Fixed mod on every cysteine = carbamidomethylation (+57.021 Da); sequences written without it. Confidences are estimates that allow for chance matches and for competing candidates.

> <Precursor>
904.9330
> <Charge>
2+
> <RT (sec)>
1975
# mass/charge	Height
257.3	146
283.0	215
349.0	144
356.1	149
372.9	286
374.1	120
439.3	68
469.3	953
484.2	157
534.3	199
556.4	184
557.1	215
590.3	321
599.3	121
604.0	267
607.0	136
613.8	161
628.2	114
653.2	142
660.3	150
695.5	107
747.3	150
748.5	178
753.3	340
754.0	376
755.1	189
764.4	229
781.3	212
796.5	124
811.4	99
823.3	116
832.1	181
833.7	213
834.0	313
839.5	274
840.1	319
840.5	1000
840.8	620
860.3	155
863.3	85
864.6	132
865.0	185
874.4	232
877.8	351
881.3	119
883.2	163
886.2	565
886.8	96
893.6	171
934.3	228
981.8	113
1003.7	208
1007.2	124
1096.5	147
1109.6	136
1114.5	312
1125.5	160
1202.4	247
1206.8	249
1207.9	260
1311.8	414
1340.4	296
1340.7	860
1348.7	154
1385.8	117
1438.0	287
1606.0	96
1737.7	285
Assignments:
y5 469.3
y7 695.5
y8 823.3
y10 981.8
y11 1109.6
y13 1311.8
y16^2 834.0
y17 1737.7
b6 599.3
b11 1114.5
b13 1340.7
y3-H2O 257.3
b8-NH3 811.4
b9-H2O 881.3
b11-H2O 1096.5
Proposed peptide: AAPEETTQASQPEPPAGK - firm
Modified residues: none; Formula: C76H121N21O30; Monoisotopic mass: 1807.8588 Da; Precursor error: -4.1 ppm; Matched intensity: 26%; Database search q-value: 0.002; From protein: F-box/LRR-repeat protein 15-like leucin rich repeat domain-containing protein (AB1Y20_004840, A0AB34J1E9)

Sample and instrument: Source organism: Prymnesium parvum. Lyophilized cells lysed in urea/SDS buffer, sonicated, reduced (DTT), alkylated (IAA), trypsin digested; nanoLC C18 (150 mm) 183-min gradient, Orbitrap Fusion positive mode, data-dependent HCD with ion-trap MS2. Experimental condition: strain: 12B1; material: lyophilized cell pellet; extract: tryptic peptides (urea/SDS lysate). Cleavage enzyme: trypsin. Spectra were acquired by CID fragmentation; the instrument was Orbitrap Fusion. Fragments were measured at unit resolution, so match them within 0.5 m/z.